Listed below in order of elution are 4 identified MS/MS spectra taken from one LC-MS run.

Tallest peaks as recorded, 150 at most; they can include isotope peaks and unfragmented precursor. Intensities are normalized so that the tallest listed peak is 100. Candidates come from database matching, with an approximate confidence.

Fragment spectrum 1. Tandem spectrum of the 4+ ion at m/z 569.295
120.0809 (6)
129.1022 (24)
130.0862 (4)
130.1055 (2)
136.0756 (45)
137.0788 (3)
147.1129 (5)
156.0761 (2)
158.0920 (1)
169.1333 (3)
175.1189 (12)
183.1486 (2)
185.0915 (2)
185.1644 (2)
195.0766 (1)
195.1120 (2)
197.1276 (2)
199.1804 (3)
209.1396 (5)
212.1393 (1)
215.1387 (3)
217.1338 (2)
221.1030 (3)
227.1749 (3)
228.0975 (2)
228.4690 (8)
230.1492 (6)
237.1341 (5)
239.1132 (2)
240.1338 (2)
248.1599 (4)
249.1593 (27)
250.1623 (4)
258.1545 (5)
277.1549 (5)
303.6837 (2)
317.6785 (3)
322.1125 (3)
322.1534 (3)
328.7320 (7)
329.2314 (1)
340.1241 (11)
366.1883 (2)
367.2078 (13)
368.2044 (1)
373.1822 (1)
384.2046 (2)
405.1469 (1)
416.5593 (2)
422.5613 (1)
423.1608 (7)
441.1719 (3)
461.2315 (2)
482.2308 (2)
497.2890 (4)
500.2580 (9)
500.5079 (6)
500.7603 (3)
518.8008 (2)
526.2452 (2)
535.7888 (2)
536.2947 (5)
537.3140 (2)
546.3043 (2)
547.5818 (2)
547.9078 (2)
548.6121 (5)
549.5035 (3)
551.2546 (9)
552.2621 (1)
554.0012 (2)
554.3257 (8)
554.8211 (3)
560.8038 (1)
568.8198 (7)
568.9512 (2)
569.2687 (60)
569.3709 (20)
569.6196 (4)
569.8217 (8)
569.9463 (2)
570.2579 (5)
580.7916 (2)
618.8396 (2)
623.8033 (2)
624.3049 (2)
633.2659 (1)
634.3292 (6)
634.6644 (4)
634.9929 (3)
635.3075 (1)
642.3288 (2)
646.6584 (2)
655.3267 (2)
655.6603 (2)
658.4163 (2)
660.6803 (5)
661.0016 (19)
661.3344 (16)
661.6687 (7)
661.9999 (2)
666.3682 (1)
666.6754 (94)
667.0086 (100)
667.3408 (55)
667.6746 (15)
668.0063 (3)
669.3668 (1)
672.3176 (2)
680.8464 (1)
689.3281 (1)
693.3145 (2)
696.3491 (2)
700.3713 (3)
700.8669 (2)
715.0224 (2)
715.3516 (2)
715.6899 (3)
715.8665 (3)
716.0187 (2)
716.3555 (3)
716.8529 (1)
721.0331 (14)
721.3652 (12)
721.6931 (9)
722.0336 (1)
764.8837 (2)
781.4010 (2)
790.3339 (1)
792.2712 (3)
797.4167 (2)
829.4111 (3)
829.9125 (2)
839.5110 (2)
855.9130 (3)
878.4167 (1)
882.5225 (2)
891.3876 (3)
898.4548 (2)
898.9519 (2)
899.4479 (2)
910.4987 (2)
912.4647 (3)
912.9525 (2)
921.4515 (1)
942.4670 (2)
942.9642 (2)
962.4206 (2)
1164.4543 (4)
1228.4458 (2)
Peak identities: [(175.12, "y1+"), (328.73, "y5++"), (518.80, "y8++"), (554.33, "y9++"), (618.84, "y10++"), (700.37, "y11++"), (764.88, "y12++"), (829.41, "y13++"), (634.33, "y15+++"), (666.68, "y16+++"), (500.26, "y16++++"), (721.03, "y17+++"), (277.15, "b2+"), (461.23, "b4+"), (158.09, "y1-NH3+"), (882.52, "y7-NH3+"), (898.45, "y14-H2O++"), (898.95, "y14-NH3++"), (942.47, "y15-NH3++"), (249.16, "a2+"), (185.09, "internal-PS"), (199.18, "internal-LI-CO"), (227.17, "internal-LI"), (373.18, "internal-SRE"), (136.08, "imm(Y)"), (137.08, "imm(Y) iso1"), (250.16, "a2+ iso1"), (329.23, "y5++ iso1"), (500.51, "y16++++ iso1"), (500.76, "y16++++ iso2"), (634.66, "y15+++ iso1"), (634.99, "y15+++ iso2"), (667.01, "y16+++ iso1"), (667.34, "y16+++ iso2"), (667.67, "y16+++ iso3"), (700.87, "y11++ iso1"), (721.37, "y17+++ iso1"), (721.69, "y17+++ iso2"), (722.03, "y17+++ iso3"), (829.91, "y13++ iso1"), (899.45, "y14-NH3++ iso1"), (942.96, "y15-NH3++ iso1")]
Hits:
#1 IYPSREEYEAHQDRVLIR (99%)
Formula: C100H156N30O31; Theoretical neutral mass: 2273.1553 Da; Intensity explained: 52%; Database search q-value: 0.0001; Observed mass: 2273.151 Da; Order not fixed by the main ion series: H11-D13, R14-I17

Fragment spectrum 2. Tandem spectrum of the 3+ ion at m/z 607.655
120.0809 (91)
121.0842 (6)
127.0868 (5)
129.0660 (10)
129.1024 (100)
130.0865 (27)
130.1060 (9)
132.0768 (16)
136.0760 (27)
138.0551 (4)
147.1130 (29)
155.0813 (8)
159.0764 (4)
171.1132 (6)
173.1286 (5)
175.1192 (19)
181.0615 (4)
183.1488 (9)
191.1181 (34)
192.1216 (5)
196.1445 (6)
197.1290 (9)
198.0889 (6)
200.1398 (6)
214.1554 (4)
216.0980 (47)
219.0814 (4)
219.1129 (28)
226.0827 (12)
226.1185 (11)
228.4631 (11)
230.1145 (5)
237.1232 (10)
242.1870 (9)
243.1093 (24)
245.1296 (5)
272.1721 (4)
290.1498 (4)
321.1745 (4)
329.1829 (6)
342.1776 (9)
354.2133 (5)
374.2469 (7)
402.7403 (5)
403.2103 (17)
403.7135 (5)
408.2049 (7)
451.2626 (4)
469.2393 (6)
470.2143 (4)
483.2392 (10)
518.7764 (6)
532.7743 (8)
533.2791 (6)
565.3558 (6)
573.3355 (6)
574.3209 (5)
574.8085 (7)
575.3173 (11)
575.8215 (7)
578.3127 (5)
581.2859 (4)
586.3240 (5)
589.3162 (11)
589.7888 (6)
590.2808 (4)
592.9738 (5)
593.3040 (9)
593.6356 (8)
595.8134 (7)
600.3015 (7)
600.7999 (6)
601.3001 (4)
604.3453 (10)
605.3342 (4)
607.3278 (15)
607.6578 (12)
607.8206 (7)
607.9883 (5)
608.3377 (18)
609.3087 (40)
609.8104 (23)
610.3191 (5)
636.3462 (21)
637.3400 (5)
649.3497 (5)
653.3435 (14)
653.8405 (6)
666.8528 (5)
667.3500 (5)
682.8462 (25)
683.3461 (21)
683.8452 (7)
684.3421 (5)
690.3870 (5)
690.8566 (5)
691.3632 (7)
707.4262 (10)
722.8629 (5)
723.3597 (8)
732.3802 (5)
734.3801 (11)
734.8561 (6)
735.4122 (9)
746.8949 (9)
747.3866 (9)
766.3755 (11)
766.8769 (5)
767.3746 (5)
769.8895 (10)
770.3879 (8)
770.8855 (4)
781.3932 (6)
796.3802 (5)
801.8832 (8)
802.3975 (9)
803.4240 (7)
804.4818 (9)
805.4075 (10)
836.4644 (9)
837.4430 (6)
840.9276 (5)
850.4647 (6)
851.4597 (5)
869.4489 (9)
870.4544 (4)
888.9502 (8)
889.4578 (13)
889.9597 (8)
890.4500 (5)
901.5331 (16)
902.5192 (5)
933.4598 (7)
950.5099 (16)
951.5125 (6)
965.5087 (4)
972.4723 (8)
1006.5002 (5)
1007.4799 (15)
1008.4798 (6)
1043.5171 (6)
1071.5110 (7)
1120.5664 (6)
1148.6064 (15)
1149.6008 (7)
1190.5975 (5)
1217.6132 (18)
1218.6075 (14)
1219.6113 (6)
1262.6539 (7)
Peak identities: [(147.11, "y1+"), (690.39, "y6+"), (805.41, "y7+"), (403.21, "y7++"), (1007.48, "y9+"), (1120.57, "y10+"), (1217.61, "y11+"), (609.31, "y11++"), (682.85, "y12++"), (746.89, "y13++"), (803.42, "y14++"), (216.10, "b2+"), (329.18, "b3+"), (604.35, "b5+"), (451.26, "b8++"), (129.10, "y1-H2O+"), (130.09, "y1-NH3+"), (600.30, "y11-H2O++"), (198.09, "b2-H2O+"), (586.32, "b5-H2O+"), (607.66, "precursor+++"), (120.08, "imm(F)"), (121.08, "imm(F) iso1"), (130.11, "y1-H2O+ iso1"), (403.71, "y7++ iso1"), (600.80, "y11-H2O++ iso1"), (601.30, "y11-H2O++ iso2"), (607.99, "precursor+++ iso1"), (609.81, "y11++ iso1"), (683.35, "y12++ iso1"), (683.85, "y12++ iso2"), (684.34, "y12++ iso3"), (1008.48, "y9+ iso1"), (1218.61, "y11+ iso1"), (1219.61, "y11+ iso2")]
Hits:
#1 TNLKFPISDDRNSSVK (99%)
Formula: C78H129N23O27; Theoretical neutral mass: 1819.9428 Da; Intensity explained: 40%; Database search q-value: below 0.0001; Observed mass: 1819.943 Da; Order not fixed by the main ion series: T1-N2, R11-V15
Apparently also in the isolation window: FAASGGFLHHM[Oxidation]AGLSSSK [z=3] - b2+ 219.11, b3+ 290.15, y3+ 321.17, y6+ 578.31, y7+ 649.35

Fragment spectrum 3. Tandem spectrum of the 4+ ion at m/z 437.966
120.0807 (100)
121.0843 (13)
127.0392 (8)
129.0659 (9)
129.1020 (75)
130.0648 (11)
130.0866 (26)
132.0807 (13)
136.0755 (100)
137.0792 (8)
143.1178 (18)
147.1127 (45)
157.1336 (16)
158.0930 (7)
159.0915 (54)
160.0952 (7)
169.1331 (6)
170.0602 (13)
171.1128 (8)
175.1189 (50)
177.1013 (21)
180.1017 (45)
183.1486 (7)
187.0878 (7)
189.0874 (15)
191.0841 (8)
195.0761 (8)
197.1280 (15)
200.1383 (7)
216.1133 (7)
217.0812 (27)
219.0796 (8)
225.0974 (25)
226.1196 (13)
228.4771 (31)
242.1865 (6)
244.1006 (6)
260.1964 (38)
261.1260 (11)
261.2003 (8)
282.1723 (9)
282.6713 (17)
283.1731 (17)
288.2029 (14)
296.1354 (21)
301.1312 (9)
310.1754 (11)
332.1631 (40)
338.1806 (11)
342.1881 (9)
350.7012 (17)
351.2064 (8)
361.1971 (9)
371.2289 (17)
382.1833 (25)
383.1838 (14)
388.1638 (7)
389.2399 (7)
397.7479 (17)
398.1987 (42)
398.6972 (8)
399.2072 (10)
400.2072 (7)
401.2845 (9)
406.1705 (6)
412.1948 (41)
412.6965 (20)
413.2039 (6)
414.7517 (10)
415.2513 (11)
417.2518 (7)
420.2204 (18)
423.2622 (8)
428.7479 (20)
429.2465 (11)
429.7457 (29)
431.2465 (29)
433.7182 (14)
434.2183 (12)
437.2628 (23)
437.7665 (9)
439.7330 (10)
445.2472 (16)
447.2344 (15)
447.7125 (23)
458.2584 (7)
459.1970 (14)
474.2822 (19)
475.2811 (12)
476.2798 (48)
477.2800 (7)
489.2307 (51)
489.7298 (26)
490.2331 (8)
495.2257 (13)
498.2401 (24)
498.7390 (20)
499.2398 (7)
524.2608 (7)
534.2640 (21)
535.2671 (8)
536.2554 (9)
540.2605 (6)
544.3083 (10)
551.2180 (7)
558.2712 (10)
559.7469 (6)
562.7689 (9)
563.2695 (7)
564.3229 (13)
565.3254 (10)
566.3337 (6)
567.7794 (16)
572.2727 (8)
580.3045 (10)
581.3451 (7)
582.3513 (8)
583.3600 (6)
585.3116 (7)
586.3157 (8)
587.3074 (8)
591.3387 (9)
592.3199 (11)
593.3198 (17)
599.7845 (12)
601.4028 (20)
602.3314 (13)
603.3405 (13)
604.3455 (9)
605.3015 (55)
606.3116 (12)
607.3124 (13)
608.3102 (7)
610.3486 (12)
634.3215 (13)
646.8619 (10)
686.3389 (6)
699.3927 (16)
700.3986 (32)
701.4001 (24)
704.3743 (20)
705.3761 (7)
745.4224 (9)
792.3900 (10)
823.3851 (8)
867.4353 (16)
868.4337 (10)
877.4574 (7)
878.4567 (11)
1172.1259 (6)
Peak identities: [(147.11, "y1+"), (260.20, "y2+"), (389.24, "y3+"), (607.31, "y5+"), (129.07, "b2+"), (823.39, "b7+"), (412.19, "b7++"), (447.71, "b8++"), (498.24, "b9++"), (129.10, "y1-H2O+"), (130.09, "y1-NH3+"), (242.19, "y2-H2O+"), (371.23, "y3-H2O+"), (458.26, "y4-H2O+"), (489.23, "b9-H2O++"), (562.77, "b10-H2O++"), (558.27, "internal-WKEN"), (120.08, "imm(F)"), (159.09, "imm(W)"), (121.08, "imm(F) iso1"), (160.10, "imm(W) iso1"), (261.20, "y2+ iso1"), (412.70, "b7++ iso1"), (489.73, "b9-H2O++ iso1"), (490.23, "b9-H2O++ iso2"), (498.74, "b9++ iso1"), (499.24, "b9++ iso2"), (563.27, "b10-H2O++ iso1"), (608.31, "y5+ iso1")]
Hits:
#1 AGWKENHATFMSELK (99%)
Formula: C78H117N21O23S; Theoretical neutral mass: 1747.8352 Da; Intensity explained: 28%; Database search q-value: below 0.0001; Observed mass: 1747.835 Da; Order not fixed by the main ion series: A1-G2, W3-H7, M11-S12

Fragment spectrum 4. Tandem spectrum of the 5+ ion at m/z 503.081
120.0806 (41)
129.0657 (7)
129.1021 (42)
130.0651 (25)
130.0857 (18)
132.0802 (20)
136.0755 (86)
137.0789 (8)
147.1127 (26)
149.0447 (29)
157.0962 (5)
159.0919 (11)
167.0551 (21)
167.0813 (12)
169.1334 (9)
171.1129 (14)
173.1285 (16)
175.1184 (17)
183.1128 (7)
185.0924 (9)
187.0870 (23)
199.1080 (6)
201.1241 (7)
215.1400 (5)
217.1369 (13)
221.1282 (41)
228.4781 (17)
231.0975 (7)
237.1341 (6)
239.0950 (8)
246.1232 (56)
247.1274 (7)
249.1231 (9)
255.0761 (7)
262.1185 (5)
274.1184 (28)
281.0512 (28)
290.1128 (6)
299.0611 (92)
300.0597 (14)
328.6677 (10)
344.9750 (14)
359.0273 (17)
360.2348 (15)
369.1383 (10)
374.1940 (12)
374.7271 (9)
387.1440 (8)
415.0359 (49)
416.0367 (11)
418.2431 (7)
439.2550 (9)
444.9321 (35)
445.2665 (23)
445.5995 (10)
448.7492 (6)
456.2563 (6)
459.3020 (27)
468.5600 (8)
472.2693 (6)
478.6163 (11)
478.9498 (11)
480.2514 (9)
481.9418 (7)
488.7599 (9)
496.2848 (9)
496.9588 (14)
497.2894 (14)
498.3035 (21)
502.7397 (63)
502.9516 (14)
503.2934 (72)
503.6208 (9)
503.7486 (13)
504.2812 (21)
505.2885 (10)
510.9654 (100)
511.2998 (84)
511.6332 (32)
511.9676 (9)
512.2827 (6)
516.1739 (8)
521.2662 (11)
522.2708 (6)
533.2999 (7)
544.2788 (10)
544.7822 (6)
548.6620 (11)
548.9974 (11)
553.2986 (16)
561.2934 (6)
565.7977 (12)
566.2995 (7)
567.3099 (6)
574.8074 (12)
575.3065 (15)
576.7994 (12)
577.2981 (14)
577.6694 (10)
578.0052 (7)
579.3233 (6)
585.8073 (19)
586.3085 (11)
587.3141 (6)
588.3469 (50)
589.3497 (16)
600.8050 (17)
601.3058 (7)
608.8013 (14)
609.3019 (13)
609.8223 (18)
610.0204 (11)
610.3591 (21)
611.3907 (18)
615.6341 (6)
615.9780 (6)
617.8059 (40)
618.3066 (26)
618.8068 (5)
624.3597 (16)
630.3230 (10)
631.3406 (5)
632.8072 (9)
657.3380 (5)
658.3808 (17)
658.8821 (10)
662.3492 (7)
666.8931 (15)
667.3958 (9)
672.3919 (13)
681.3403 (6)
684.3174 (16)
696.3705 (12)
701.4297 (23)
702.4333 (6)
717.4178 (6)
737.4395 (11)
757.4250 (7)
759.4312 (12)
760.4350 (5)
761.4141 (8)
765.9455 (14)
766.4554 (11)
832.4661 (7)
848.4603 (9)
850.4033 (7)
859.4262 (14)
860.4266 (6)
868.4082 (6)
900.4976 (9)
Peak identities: [(175.12, "y1+"), (456.26, "y4+"), (666.89, "y12++"), (444.93, "y12+++"), (717.42, "y13++"), (478.62, "y13+++"), (765.95, "y14++"), (510.97, "y14+++"), (548.66, "y15+++"), (577.67, "y16+++"), (610.02, "y17+++"), (237.13, "b2+"), (374.19, "b3+"), (521.27, "b4+"), (684.32, "b5+"), (868.41, "b7+"), (496.28, "y9-H2O++"), (658.38, "y12-NH3++"), (757.43, "y14-NH3++"), (850.40, "b7-H2O+"), (120.08, "imm(F)"), (136.08, "imm(Y)"), (137.08, "imm(Y) iso1"), (445.27, "y12+++ iso1"), (445.60, "y12+++ iso2"), (478.95, "y13+++ iso1"), (511.30, "y14+++ iso1"), (511.63, "y14+++ iso2"), (511.97, "y14+++ iso3"), (522.27, "b4+ iso1"), (549.00, "y15+++ iso1"), (578.01, "y16+++ iso1"), (610.36, "y17+++ iso1"), (658.88, "y12-NH3++ iso1"), (667.40, "y12++ iso1")]
Hits:
#1 VHHFYPSLPTPLLRPSGRPSPR (90%)
Formula: C116H179N35O28; Theoretical neutral mass: 2510.3659 Da; Intensity explained: 28%; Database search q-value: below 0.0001; Observed mass: 2510.369 Da; Order not fixed by the main ion series: V1-H2, P11-R18, P19-P21
Apparently also in the isolation window: SWEEQM[Oxidation]IEVGRK [z=3] - y1+ 147.11, b2+ 274.12, y3+ 360.23, y4+ 459.30, y5+ 588.35, y6+ 701.43, y7+ 848.46

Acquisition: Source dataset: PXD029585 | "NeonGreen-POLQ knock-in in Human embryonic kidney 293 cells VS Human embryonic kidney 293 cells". This sample is of Homo sapiens origin. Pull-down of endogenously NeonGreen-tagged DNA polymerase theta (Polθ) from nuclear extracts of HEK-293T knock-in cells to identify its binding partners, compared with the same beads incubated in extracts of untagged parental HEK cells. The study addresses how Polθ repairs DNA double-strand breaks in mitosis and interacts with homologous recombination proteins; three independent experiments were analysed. Recorded for this sample: strain: HEK-293T; material: nuclear extract; extract: mNeonGreen-Trap immunoprecipitation. Protease used: trypsin. Acquired on Orbitrap Exploris 480 with HCD.